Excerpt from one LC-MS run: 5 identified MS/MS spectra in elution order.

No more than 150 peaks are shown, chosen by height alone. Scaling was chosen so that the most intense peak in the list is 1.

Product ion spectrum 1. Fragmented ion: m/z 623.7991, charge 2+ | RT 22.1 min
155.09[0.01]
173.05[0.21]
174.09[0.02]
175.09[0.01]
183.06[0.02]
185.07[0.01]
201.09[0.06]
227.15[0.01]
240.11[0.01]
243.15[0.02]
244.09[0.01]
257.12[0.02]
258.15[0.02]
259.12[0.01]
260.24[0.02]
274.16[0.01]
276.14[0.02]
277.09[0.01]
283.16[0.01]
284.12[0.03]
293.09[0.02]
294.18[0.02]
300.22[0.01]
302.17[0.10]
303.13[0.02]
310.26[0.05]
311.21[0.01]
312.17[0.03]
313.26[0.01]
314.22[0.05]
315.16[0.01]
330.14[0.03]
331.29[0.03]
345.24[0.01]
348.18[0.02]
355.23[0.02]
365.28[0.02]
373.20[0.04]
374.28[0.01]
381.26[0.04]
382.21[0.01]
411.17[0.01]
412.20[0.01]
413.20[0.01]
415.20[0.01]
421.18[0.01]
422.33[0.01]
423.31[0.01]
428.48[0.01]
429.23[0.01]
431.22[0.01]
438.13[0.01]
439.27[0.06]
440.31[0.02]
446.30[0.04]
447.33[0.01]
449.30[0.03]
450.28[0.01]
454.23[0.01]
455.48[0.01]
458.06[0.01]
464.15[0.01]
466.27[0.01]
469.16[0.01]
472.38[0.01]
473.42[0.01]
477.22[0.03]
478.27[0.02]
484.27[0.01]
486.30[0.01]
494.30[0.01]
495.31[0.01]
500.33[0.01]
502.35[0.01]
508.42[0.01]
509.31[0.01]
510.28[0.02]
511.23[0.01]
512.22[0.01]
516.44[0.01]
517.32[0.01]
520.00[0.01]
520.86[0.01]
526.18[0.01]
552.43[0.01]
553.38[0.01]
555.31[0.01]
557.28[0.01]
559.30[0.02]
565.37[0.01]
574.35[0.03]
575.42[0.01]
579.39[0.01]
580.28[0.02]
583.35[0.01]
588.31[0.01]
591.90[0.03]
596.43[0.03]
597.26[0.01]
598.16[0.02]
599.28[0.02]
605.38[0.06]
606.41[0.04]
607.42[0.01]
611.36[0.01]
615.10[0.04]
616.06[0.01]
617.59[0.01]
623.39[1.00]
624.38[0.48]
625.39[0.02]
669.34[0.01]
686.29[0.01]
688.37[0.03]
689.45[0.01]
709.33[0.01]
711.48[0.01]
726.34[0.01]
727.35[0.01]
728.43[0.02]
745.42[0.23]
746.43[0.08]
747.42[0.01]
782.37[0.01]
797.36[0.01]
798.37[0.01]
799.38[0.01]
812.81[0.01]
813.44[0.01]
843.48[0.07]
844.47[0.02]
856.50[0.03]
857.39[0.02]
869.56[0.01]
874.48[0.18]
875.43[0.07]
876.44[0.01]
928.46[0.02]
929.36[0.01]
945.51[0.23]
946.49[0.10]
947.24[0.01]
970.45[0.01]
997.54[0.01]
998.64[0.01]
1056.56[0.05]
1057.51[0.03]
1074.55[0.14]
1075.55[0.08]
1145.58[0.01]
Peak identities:
ion	m/z
y(2) +IK	260.24
y(3) +A	331.29
y(4) +D	446.30
y(5) +Q	574.35
y(6) +N	688.37
y(7) +G	745.42
y(8) +E	874.48
y(9) +A	945.51
y(10) +E	1074.55
y(11) +A	1145.58
b(2) +TA	173.05
b(3) +E	302.17
b(4) +A	373.20
b(6) +EG	559.30
y(3)-17	314.22
y(5)-17	557.28
y(7)-17	728.43
y(8)-18	856.50
y(9)-17	928.46
y(10)-18	1056.56
b(2)-18	155.09
b(3)-18	284.12
b(4)-18	355.23
b(5)-18	484.27
b(10)-17	970.45
a(3)	274.16
a(4)	345.24
prec-18^2	615.10
b(4) M+1	374.28
y(4) M+1	447.33
y(5) M+1	575.42
y(6) M+1	689.45
y(7) M+1	746.43
y(8)-18 M+1	857.39
y(8) M+1	875.43
y(9)-17 M+1	929.36
y(9) M+1	946.49
y(10) M+1	1075.55
Potential peptides:
* TAEAEGNQDAIK [99%]
Elemental formula: C50H83N15O22; Calculated mass: 1245.5837 Da; Bond coverage: 10 of 11

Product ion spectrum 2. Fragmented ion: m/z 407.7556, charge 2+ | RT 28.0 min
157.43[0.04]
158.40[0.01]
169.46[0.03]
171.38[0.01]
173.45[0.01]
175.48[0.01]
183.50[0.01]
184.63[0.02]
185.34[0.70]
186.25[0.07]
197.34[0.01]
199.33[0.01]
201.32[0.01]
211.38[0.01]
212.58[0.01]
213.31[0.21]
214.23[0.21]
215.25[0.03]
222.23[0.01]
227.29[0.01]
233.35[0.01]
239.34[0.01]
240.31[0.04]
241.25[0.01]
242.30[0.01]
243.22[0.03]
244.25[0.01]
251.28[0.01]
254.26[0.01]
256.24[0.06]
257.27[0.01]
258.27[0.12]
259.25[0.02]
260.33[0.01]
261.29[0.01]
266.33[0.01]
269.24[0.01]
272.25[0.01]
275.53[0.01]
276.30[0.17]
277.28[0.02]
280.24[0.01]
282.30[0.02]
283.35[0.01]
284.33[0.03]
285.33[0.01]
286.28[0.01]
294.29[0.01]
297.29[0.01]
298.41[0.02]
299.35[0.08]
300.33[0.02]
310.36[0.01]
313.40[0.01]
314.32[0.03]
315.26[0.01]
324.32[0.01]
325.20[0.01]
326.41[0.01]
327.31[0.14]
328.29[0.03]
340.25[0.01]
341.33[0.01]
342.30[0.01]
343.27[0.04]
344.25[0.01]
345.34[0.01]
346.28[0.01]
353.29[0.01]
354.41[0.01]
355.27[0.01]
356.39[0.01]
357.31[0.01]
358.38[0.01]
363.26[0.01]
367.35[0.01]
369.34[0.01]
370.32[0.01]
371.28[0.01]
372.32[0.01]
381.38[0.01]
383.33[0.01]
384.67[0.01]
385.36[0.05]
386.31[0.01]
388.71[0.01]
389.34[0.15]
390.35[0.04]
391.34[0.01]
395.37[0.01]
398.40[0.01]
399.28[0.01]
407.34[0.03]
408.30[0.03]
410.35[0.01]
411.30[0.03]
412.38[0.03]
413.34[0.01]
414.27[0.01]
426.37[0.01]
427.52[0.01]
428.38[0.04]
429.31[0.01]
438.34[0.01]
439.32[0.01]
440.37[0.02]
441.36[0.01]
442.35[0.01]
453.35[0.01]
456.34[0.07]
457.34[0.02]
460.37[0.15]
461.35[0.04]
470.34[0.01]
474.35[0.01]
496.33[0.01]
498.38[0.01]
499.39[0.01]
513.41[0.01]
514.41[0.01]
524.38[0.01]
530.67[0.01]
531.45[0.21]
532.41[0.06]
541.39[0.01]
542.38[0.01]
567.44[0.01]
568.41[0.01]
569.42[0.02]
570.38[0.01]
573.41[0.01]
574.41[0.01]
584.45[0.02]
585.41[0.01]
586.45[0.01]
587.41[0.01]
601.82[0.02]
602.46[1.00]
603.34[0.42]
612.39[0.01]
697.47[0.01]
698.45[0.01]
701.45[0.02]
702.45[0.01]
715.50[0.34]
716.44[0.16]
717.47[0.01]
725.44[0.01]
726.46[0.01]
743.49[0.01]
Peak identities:
ion	m/z
y(2) +EK	276.30
y(3) +L	389.34
y(4) +A	460.37
y(5) +A	531.45
y(6) +A	602.46
y(7) +L	715.50
b(2) +VL	213.31
b(3) +A	284.33
y(2)-18	258.27
a(2)	185.34
a(3)	256.24
a(4)	327.31
y(3) M+1	390.35
y(4) M+1	461.35
y(5) M+1	532.41
y(6) M+1	603.34
y(7) M+1	716.44
Potential peptides:
* VLAAALEK [99%]
Elemental formula: C37H67N9O11; Calculated mass: 813.4960 Da; Bond coverage: 6 of 7

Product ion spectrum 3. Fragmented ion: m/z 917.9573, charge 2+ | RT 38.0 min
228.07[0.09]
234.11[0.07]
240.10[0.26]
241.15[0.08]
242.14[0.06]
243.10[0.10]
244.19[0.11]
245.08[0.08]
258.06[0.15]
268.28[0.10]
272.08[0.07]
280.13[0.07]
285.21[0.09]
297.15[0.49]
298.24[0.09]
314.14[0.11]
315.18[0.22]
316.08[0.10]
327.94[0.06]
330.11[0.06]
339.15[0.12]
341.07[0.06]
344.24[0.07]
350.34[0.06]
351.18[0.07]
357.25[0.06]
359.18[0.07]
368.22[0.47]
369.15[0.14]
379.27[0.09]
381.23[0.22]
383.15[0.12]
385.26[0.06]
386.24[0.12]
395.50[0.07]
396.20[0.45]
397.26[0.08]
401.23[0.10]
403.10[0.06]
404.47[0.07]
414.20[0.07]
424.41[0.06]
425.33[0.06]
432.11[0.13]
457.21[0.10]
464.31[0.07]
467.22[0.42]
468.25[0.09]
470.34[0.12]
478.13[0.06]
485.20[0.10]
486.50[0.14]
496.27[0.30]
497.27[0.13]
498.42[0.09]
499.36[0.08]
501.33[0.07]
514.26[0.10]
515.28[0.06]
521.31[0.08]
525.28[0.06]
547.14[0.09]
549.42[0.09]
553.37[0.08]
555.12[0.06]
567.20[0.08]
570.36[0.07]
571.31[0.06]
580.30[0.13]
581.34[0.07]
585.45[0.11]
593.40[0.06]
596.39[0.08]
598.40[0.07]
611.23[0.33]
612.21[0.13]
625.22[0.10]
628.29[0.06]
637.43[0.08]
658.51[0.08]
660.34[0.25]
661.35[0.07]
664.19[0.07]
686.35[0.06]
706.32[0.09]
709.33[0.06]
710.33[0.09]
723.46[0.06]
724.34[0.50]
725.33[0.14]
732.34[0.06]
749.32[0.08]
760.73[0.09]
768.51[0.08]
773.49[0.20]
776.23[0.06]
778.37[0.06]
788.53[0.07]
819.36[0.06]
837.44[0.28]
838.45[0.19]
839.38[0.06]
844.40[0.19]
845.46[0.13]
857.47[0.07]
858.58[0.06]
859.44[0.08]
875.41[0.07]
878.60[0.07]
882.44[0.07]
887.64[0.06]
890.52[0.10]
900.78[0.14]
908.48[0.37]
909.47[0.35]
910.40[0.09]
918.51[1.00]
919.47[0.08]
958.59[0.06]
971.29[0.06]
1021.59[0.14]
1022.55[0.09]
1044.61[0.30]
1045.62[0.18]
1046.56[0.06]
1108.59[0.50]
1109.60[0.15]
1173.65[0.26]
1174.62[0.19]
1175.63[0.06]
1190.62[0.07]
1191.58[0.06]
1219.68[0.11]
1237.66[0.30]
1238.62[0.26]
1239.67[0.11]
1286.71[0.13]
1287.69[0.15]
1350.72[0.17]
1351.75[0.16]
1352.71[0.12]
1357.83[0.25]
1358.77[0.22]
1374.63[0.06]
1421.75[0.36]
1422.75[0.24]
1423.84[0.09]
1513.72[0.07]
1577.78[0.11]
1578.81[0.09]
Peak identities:
ion	m/z
y(2) +SK	234.11
y(3) +M[Oxidation]	381.23
y(4) +D	496.27
y(5) +D	611.23
y(6) +I	724.34
y(7) +I	837.44
y(8) +A	908.48
y(9) +L	1021.59
y(10) +S	1108.59
y(11) +E	1237.66
y(12) +L	1350.72
y(13) +A	1421.75
y(15) +GV	1577.78
b(2) +EQ	258.06
b(3) +G	315.18
b(4) +V	414.20
b(5) +A	485.20
b(6) +L	598.40
y(6)-18	706.32
b(2)-18	240.10
b(3)-18	297.15
b(4)-18	396.20
b(5)-18	467.22
b(6)-18	580.30
b(7)-18	709.33
b(7)-17	710.33
a(4)	386.24
a(6)	570.36
y(4) M+1	497.27
y(5) M+1	612.21
y(6) M+1	725.33
y(7) M+1	838.45
y(9) M+1	1022.55
y(10) M+1	1109.60
y(11) M+1	1238.62
y(12) M+1	1351.75
y(13) M+1	1422.75
y(15) M+1	1578.81
Potential peptides:
* EQGVALESLAIIDDM[Oxidation]SK [99%]
Elemental formula: C77H131N19O30S; Calculated mass: 1833.9030 Da; Bond coverage: 14 of 16

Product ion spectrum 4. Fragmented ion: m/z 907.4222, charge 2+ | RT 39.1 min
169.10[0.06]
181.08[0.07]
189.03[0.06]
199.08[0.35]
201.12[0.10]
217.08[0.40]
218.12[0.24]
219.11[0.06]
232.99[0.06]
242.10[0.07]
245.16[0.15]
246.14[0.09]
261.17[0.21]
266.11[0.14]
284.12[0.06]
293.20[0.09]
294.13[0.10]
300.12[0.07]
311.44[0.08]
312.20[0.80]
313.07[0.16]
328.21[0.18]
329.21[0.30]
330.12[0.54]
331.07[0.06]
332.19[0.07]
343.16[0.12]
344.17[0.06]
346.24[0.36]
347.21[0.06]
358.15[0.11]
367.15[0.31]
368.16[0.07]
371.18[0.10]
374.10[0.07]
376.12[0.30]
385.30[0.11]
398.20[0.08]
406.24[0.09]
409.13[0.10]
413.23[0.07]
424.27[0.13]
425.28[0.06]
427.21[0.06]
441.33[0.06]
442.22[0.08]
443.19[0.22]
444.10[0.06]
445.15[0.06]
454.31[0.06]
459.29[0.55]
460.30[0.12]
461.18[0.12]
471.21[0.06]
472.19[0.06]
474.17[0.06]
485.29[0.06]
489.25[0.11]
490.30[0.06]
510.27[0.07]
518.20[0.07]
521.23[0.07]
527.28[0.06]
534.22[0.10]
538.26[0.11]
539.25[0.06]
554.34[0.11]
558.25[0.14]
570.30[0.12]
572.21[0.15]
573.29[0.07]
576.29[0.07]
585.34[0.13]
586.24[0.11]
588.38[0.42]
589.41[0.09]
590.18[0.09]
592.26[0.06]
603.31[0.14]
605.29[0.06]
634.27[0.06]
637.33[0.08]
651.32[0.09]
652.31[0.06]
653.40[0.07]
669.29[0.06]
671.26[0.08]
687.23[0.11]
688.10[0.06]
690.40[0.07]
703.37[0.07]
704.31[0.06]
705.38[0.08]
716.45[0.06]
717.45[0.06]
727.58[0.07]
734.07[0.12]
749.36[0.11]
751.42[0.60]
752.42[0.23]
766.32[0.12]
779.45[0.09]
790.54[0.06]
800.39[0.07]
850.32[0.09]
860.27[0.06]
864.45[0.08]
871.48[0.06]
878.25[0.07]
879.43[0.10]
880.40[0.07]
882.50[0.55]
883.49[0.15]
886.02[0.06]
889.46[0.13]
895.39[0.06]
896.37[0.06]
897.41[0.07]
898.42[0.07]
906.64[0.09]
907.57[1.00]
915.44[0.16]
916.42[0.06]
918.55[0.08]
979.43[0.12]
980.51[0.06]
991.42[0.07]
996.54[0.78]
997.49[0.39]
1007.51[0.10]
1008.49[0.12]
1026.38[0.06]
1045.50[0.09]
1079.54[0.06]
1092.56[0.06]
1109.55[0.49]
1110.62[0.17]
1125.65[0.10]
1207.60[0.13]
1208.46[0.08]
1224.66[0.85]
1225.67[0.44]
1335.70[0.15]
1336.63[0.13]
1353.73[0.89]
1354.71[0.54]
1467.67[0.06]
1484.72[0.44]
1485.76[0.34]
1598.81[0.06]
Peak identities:
ion	m/z
y(3) +QAK	346.24
y(4) +L	459.29
y(5) +E	588.38
y(6) +Y	751.42
y(7) +M	882.50
y(8) +N	996.54
y(9) +L	1109.55
y(10) +D	1224.66
y(11) +E	1353.73
y(12) +M	1484.72
b(2) +ES	217.08
b(3) +L	330.12
b(4) +M	461.18
b(6) +ED	705.38
y(2)-17	201.12
y(3)-18	328.21
y(3)-17	329.21
y(4)-18	441.33
y(7)-18	864.45
y(9)-17	1092.56
y(10)-17	1207.60
y(12)-17	1467.67
b(2)-18	199.08
b(3)-18	312.20
b(4)-18	443.19
b(5)-18	572.21
b(6)-18	687.23
b(7)-18	800.39
b(8)-17	915.44
b(9)-18	1045.50
a(2)	189.03
prec-18^2	898.42
b(4)-18 M+1	444.10
y(4) M+1	460.30
y(5) M+1	589.41
b(6)-18 M+1	688.10
y(6) M+1	752.42
y(7) M+1	883.49
b(8)-17 M+1	916.42
y(8) M+1	997.49
y(9) M+1	1110.62
y(10)-17 M+1	1208.46
y(10) M+1	1225.67
y(11) M+1	1354.71
y(12) M+1	1485.76
Potential peptides:
* ESLMEDLNMYELQAK [99%]
Elemental formula: C77H124N18O28S2; Calculated mass: 1812.8274 Da; Bond coverage: 11 of 14

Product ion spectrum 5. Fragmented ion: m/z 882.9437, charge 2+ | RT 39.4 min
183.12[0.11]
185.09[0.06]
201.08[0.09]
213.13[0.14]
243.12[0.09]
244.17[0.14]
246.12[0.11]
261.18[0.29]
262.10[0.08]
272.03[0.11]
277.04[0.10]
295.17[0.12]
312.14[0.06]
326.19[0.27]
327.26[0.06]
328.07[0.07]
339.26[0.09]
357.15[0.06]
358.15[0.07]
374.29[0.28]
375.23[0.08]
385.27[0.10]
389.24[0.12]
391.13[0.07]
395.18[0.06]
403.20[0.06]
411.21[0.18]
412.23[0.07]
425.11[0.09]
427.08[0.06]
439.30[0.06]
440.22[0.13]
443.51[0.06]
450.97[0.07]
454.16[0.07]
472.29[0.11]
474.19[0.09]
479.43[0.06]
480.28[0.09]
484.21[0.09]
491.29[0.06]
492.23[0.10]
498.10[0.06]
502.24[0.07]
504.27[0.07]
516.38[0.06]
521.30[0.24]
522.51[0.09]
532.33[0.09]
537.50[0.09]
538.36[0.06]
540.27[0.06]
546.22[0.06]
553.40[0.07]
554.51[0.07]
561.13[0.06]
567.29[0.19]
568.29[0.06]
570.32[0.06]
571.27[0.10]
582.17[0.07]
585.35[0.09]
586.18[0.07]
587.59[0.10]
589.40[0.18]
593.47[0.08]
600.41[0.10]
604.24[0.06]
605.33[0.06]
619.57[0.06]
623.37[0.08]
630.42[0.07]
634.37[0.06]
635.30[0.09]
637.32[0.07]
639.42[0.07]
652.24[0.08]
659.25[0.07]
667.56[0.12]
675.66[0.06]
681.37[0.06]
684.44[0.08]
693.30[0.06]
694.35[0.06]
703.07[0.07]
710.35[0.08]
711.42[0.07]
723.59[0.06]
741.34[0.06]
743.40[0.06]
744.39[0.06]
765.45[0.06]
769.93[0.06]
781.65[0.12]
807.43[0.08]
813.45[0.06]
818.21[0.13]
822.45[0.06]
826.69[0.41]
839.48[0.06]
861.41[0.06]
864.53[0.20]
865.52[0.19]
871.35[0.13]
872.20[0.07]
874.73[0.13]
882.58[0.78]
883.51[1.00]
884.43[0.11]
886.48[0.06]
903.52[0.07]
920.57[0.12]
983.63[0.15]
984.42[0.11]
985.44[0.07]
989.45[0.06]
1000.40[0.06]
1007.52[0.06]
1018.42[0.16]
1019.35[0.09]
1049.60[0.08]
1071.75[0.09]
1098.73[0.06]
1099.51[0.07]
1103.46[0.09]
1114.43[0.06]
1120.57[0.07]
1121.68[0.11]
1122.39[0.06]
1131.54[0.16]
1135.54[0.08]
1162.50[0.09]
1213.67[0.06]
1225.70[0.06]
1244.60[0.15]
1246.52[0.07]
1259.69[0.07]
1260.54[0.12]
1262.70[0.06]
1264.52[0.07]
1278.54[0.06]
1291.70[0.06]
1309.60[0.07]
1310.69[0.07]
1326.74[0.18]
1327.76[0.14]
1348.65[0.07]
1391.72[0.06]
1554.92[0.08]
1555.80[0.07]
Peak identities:
ion	m/z
y(2) +NK	261.18
y(3) +L	374.29
y(4) +F	521.30
y(5) +L	634.37
y(8) +SDF	983.63
y(11) +NND	1326.74
y(13) +DI	1554.92
y(14)^2 +P	826.69
b(3) +IPD	326.19
b(4) +I	439.30
b(5) +N	553.40
b(10)	1131.54
b(11) +L	1244.60
b(12) +F	1391.72
y(2)-17	244.17
y(4)-17	504.27
y(11)-17	1309.60
a(2)	183.12
a(6)	639.42
y(3) M+1	375.23
y(11)-17 M+1	1310.69
y(11) M+1	1327.76
y(13) M+1	1555.80
Potential peptides:
* IPDINNDSDFLFLNK [99%]
Elemental formula: C80H121N19O26; Calculated mass: 1763.8730 Da; Bond coverage: 10 of 14

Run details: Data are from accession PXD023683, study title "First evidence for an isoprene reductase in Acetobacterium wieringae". Cleaved with trypsin. The spectra come from Orbitrap Fusion Lumos, and fragmentation was by HCD. Fragment m/z values are accurate only to about 0.5.